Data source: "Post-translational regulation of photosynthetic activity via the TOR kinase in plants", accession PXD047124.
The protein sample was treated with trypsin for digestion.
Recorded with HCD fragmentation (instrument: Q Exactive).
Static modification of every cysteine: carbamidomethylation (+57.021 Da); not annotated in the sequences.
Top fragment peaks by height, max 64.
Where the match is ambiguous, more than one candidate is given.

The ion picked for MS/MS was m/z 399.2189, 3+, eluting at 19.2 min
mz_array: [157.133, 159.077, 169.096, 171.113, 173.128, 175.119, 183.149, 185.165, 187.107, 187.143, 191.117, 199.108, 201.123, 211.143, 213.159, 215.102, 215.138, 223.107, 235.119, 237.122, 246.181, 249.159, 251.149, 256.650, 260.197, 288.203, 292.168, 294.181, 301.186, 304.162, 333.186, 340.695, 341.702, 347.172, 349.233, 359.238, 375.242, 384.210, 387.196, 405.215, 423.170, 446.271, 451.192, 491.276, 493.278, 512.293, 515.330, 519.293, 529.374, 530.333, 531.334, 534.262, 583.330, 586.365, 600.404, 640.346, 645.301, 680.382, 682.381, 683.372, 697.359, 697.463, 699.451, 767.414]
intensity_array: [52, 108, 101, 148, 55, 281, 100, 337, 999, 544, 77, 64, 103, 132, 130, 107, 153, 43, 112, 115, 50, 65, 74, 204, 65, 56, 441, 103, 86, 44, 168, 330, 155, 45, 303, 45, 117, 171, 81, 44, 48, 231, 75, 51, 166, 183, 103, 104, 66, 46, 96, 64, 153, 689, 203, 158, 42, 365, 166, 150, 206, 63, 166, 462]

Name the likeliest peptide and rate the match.
DVTISPHISAR
Reliability: near certain, 99%
Other candidates: none

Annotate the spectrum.
175.119 is y1, 187.107 is a2, 215.102 is b2, 292.168 is y5 2+, 333.186 is y3, 340.695 is y6 2+, 384.210 is y7 2+, 446.271 is y4, 491.276 is y9 2+, 583.330 is y5, 680.382 is y6, 767.414 is y7